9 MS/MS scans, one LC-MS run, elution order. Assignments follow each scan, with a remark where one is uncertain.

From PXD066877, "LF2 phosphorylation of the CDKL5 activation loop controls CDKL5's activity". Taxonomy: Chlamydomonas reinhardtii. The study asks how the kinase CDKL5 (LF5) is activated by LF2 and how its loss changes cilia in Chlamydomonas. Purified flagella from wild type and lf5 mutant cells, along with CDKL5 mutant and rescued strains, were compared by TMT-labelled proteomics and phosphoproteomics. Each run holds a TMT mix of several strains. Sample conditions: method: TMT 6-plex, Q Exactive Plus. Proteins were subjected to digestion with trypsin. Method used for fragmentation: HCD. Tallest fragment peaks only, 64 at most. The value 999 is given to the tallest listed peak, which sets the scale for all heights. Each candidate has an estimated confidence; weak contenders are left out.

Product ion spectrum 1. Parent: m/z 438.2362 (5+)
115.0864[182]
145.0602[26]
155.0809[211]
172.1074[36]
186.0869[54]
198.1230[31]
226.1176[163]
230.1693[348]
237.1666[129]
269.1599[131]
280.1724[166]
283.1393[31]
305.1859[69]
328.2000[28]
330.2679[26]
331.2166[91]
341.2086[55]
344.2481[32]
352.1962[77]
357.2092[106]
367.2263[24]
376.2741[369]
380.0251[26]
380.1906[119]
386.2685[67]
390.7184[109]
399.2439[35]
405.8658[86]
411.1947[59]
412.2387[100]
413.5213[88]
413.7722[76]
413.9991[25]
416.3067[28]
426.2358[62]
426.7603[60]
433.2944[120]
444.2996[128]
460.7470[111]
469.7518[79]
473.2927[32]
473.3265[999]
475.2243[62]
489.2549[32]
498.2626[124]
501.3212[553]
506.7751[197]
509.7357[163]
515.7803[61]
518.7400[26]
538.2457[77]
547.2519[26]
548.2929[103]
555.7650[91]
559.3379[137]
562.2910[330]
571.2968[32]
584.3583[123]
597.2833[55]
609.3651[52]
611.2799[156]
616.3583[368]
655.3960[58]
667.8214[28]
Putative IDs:
#1 (+229.16)-RPGS(+79.97)GGGASGQLPGPQPK(+229.16) at M+1 (99%)
Protein's organism: Chlamydomonas reinhardtii
Explained peaks:
ion	m/z
SG internal	145.0602
PG internal	155.0809
GQ internal	186.0869
PQ-CO internal	198.1230
PQ internal	226.1176
intact tag	230.1693
y2++	237.1666
GPQ internal	283.1393
b4-H3PO4++	305.1859
y4-NH3++	341.2086
y1+	376.2741
PGPQ internal	380.1906
b1+	386.2685
b7-H3PO4++	390.7184
b6++	411.1947
b8-H3PO4++	426.2358
y6++	426.7603
b9-H3PO4++	469.7518
y2+	473.3265
b8++	475.2243
b10-H3PO4++	498.2626
b9-H2O++	509.7357
b9++	518.7400
b10-H2O++	538.2457
b10++	547.2519
b11-H3PO4++	562.2910
y3-NH3+	584.3583
b4-H3PO4+	609.3651
b11++	611.2799
b12++	667.8214

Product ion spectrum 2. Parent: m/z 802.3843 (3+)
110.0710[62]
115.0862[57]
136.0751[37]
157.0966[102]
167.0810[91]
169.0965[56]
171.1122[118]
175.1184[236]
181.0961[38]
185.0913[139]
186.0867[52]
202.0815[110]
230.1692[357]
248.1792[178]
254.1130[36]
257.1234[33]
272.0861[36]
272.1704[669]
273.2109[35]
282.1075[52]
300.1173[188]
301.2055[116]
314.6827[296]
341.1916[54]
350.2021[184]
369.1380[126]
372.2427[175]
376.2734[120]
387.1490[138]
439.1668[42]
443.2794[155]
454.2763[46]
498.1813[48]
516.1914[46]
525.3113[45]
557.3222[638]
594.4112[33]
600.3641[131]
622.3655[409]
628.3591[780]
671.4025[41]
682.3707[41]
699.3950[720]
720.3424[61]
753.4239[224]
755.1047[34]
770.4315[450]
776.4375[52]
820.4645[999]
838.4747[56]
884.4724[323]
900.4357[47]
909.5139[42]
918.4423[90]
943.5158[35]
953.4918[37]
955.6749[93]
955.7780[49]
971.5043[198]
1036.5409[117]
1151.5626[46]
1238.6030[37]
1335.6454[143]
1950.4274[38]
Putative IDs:
#1 (+229.16)-AAANAAANSPSDSEPTPALS(+79.97)PR at M+1 (99%)
Protein's organism: Chlamydomonas reinhardtii
Explained peaks:
ion	m/z
SP-CO internal	157.0966
SP-H2O internal	167.0810
PA internal	169.0965
y1+	175.1184
SP internal	185.0913
AN internal	186.0867
NS internal	202.0815
intact tag	230.1692
AAN internal	257.1234
y2+	272.1704
a1+	273.2109
PSD-H2O internal	282.1075
PSD internal	300.1173
b1+	301.2055
y3-H3PO4+	341.1916
b2+	372.2427
SPSD internal	387.1490
y3+	439.1668
b3+	443.2794
y4-H3PO4+	454.2763
PSDSE internal	516.1914
y5-H3PO4+	525.3113
b4+	557.3222
a5+	600.3641
y6-H3PO4+	622.3655
b5+	628.3591
a6+	671.4025
b6-NH3+	682.3707
b6+	699.3950
y6+	720.3424
b7+	770.4315
y8-H3PO4+	820.4645
b8+	884.4724
y8-H2O+	900.4357
y8+	918.4423
a9+	943.5158
b9-H2O+	953.4918
b9+	971.5043
y10-H3PO4+	1036.5409
y11-H3PO4+	1151.5626
y12-H3PO4+	1238.6030
y13-H3PO4+	1335.6454

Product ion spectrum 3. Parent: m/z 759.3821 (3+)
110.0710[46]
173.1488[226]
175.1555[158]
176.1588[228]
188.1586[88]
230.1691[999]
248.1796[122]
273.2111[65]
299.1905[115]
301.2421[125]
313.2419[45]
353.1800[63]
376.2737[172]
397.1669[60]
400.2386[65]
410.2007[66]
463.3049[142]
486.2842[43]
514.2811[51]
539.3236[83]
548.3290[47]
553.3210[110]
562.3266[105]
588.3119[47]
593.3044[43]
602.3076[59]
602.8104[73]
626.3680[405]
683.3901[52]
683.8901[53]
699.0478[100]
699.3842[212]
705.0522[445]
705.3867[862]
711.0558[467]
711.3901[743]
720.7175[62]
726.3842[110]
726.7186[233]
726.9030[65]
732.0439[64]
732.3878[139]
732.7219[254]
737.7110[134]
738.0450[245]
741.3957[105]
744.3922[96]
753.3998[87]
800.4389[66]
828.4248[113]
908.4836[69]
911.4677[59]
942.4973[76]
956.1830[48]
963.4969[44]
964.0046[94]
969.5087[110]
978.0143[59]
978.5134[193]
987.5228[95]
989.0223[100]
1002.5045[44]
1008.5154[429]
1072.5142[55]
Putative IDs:
#1 (+229.16)-S(+79.97)TNFSK(+229.16)PM(+15.99)SDYSK(+229.16) at M+1 (85%)
#2 something else (15%)
Protein's organism: Chlamydomonas reinhardtii
Explained peaks:
ion	m/z
intact tag	230.1691
y1+	376.2737
b1+	397.1669
b2-H3PO4+	400.2386
y2+	463.3049
b3-H3PO4+	514.2811
b6-H3PO4++	553.3210
b6-H2O++	593.3044
b6++	602.3076
b6++ 13C	602.8104
y3+	626.3680
precursor-H3PO4+++	726.3842
precursor-H3PO4+++ 13C	726.7186
precursor-CH4SO+++	737.7110
precursor-CH4SO+++ 13C	738.0450
y4+	741.3957
y5+	828.4248
y6-CH4SO+	911.4677
y7-CH4SO+	1008.5154
y7+	1072.5142

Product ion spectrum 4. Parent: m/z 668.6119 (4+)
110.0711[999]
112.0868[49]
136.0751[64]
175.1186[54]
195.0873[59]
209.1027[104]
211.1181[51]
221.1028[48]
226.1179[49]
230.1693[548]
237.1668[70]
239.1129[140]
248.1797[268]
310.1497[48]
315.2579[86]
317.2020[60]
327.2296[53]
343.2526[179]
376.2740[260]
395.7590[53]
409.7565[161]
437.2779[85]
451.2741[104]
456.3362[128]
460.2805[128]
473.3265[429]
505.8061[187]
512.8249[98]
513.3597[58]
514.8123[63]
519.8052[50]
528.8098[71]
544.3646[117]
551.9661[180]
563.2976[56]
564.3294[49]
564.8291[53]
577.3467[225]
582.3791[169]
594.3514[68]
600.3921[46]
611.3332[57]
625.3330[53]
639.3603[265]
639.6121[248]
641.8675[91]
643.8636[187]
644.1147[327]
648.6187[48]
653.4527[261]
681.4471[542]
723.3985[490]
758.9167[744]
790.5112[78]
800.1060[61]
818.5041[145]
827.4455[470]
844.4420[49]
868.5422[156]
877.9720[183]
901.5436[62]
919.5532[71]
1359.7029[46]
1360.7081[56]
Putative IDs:
#1 (+229.16)-LIGS(+79.97)VHTHAYEERPGAVAPK(+229.16) at M+1 (99%)
Protein's organism: Chlamydomonas reinhardtii
Explained peaks:
ion	m/z
imm H	110.0711
imm R-NH3	112.0868
imm Y	136.0751
HA internal	209.1027
HT-CO internal	211.1181
HT-H2O internal	221.1028
PGA internal	226.1179
intact tag	230.1693
y2++	237.1668
HT internal	239.1129
THA internal	310.1497
a1+	315.2579
b1+	343.2526
y1+	376.2740
b6-H3PO4++	409.7565
b2+	456.3362
b7-H3PO4++	460.2805
y2+	473.3265
y8++	512.8249
b3+	513.3597
b8-H3PO4++	528.8098
y3+	544.3646
y13+++	551.9661
b9-H3PO4++	564.3294
b9-H3PO4++ 13C	564.8291
y9++	577.3467
b4-H3PO4+	582.3791
y10++	641.8675
precursor-H3PO4++++	643.8636
precursor-H3PO4++++ 13C	644.1147
b5-H3PO4+	681.4471
y11++	723.3985
y12++	758.9167
b6-H3PO4+	818.5041
y13++	827.4455
y7+	868.5422
y14++	877.9720
b7-H3PO4+	919.5532

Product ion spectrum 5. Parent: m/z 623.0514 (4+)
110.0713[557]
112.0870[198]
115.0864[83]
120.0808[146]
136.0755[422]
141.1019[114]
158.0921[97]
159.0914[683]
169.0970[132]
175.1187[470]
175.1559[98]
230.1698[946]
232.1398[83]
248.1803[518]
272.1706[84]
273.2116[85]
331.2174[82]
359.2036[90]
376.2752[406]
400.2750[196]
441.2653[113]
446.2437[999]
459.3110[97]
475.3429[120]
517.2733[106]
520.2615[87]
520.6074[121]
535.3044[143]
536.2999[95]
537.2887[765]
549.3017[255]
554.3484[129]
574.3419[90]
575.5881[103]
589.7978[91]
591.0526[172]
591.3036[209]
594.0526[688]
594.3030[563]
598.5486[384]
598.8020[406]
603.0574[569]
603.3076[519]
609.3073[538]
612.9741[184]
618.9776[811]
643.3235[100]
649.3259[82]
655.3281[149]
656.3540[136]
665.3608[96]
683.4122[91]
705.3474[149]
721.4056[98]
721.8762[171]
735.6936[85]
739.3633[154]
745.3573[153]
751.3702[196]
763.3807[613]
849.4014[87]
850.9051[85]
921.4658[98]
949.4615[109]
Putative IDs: not identified

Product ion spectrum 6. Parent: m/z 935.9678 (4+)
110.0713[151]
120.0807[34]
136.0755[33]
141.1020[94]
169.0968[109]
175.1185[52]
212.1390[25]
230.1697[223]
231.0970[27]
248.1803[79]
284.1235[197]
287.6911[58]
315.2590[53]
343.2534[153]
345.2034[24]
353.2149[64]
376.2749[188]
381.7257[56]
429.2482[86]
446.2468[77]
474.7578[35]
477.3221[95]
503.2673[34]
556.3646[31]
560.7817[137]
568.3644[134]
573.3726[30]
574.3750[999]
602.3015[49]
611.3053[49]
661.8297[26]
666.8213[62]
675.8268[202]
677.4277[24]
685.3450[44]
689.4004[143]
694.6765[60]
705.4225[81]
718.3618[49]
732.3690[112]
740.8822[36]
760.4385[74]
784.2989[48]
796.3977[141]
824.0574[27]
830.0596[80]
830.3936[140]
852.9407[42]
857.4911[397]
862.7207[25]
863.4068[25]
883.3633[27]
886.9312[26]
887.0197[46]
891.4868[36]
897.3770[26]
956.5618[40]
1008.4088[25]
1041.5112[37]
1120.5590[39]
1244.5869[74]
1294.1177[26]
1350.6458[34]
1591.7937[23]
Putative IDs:
#1 (+229.16)-LPGAHGEGGDTELQLGS(+79.97)GGHAYGDVVVPADPTK(+229.16) at M+1 (95%)
Protein's organism: Chlamydomonas reinhardtii
Explained peaks:
ion	m/z
imm H	110.0713
imm Y	136.0755
PA-CO internal	141.1020
PA internal	169.0968
intact tag	230.1697
TE internal	231.0970
PAD internal	284.1235
y3++	287.6911
a1+	315.2590
b1+	343.2534
y4++	345.2034
b5++	353.2149
y1+	376.2749
b6++	381.7257
y6++	429.2482
b7++	446.2468
b8++	474.7578
y2+	477.3221
b9++	503.2673
y3-H2O+	556.3646
b10++	560.7817
b4+	568.3644
y3+	574.3750
b11-H2O++	602.3015
b11++	611.3053
b12-H2O++	666.8213
b12++	675.8268
a5+	677.4277
y4+	689.4004
b5+	705.4225
b13++	732.3690
y5+	760.4385
b14++	796.3977
b15++	852.9407
y6+	857.4911
b24+++	862.7207
b7+	891.4868
y7+	956.5618
b20-H3PO4++	1041.5112
b10+	1120.5590
b24-H3PO4++	1244.5869
b25-H3PO4++	1294.1177
b12+	1350.6458
b14+	1591.7937

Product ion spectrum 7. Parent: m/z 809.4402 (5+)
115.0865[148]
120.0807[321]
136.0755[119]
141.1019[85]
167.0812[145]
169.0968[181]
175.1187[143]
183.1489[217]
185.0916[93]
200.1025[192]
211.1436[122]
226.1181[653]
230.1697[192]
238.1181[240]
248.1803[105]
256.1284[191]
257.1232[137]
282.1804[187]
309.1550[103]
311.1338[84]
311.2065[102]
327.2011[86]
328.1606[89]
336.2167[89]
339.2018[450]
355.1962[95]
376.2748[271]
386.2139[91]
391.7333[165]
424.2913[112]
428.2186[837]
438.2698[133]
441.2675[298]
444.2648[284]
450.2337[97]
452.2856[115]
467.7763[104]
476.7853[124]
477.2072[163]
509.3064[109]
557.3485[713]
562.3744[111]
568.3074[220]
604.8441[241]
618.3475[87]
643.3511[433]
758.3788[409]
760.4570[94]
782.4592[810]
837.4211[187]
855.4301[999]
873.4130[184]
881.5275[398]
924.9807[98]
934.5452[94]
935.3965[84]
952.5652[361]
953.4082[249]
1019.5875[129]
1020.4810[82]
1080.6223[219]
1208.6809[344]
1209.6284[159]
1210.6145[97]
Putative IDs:
#1 (+229.16)-VDIPQVAQQPIAGLPALSAQPQIVAPSAVPN(+0.98)GS(+79.97)LAASR at M+1 (90%)
Protein's organism: Chlamydomonas reinhardtii
Explained peaks:
ion	m/z
PA-CO internal	141.1019
PS-H2O internal	167.0812
PA internal	169.0968
y1+	175.1187
IP-CO internal	183.1489
PS internal	185.0916
AQ internal	200.1025
IP internal	211.1436
PQ internal	226.1181
intact tag	230.1697
APS-H2O internal	238.1181
APS internal	256.1284
QQ internal	257.1232
PIA internal	282.1804
AQQ internal	328.1606
IPQ internal	339.2018
VAPS internal	355.1962
y4-H2O+	386.2139
y9-H3PO4++	428.2186
IPQV internal	438.2698
b2+	444.2648
PIAGL internal	452.2856
y9++	477.2072
PQIVA internal	509.3064
b3+	557.3485
PALSAQ internal	568.3074
y7-H3PO4+	643.3511
y8-H3PO4+	758.3788
b5+	782.4592
y9-H3PO4+	855.4301
b6+	881.5275
y9-H2O+	935.3965
b7+	952.5652
y9+	953.4082
b8+	1080.6223
b9+	1208.6809
y13-H3PO4+	1209.6284

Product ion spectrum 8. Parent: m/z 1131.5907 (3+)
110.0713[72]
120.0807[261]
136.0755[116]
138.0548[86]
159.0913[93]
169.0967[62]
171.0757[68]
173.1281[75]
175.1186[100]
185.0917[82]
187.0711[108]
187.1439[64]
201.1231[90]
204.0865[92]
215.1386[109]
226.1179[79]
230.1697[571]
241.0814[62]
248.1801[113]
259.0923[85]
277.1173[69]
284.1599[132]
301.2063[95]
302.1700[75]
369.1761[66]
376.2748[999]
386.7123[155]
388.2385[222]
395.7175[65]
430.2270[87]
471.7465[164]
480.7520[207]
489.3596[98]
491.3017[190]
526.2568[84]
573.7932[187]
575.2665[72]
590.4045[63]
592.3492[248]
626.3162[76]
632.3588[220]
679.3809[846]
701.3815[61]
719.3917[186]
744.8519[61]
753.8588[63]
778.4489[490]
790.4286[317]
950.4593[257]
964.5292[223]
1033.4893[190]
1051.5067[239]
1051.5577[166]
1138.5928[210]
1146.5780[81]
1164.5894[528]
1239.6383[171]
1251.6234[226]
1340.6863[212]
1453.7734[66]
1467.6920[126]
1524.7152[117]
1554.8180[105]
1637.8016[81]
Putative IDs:
#1 (+229.16)-ASPFSAC(+57.02)TLSTDGLTVTLTTSSWVSTDK(+229.16) at M+1 (99%)
Explained peaks:
ion	m/z
imm F	120.0807
imm W	159.0913
LS-CO internal	173.1281
SP internal	185.0917
TL-CO internal	187.1439
LS internal	201.1231
TL internal	215.1386
intact tag	230.1697
TLS-H2O internal	284.1599
b1+	301.2063
TLS internal	302.1700
y1+	376.2748
b2+	388.2385
y2+	491.3017
y3+	592.3492
b4+	632.3588
y4+	679.3809
b5-H2O+	701.3815
b5+	719.3917
y5+	778.4489
b6+	790.4286
b7+	950.4593
y6+	964.5292
b8-H2O+	1033.4893
b8+	1051.5067
y7+	1051.5577
y8+	1138.5928
b9-H2O+	1146.5780
b9+	1164.5894
y9+	1239.6383
b10+	1251.6234
y10+	1340.6863
y11+	1453.7734
b12+	1467.6920
b13+	1524.7152
y12+	1554.8180
b14+	1637.8016

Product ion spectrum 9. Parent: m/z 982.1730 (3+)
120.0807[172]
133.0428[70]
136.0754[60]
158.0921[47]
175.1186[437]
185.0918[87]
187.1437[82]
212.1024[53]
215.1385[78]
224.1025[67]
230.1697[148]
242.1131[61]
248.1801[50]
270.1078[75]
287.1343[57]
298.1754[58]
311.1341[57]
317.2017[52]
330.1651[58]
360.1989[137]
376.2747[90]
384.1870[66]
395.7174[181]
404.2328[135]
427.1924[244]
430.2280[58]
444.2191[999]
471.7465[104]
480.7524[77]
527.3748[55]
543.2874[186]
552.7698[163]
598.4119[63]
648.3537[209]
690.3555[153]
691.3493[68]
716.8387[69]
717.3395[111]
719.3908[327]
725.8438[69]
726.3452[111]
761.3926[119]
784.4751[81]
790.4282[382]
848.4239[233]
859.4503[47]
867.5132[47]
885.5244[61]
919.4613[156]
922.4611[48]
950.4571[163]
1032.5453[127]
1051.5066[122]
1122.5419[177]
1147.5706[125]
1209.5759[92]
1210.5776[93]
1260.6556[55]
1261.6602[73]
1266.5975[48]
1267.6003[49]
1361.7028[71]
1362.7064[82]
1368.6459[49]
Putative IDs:
#1 (+229.16)-SSPFAAC(+57.02)TASGTTLTLDLASAFVPGDR at M+2 (90%)
Explained peaks:
ion	m/z
imm F	120.0807
imm C(cam)	133.0428
y1-NH3+	158.0921
y1+	175.1186
SP internal	185.0918
TL-CO internal	187.1437
TL internal	215.1385
intact tag	230.1697
PGD internal	270.1078
b1+	317.2017
TLD internal	330.1651
b2+	404.2328
y4-NH3+	427.1924
y4+	444.2191
y5+	543.2874
b4+	648.3537
y6+	690.3555
b5+	719.3908
y7+	761.3926
b6+	790.4282
y8+	848.4239
y9+	919.4613
a7+	922.4611
b7+	950.4571
y10+	1032.5453
b8+	1051.5066
b9+	1122.5419
y11+	1147.5706
b10+	1209.5759
b10+ 13C	1210.5776
y12+	1260.6556
y12+ 13C	1261.6602
b11+	1266.5975
b11+ 13C	1267.6003
y13+	1361.7028
y13+ 13C	1362.7064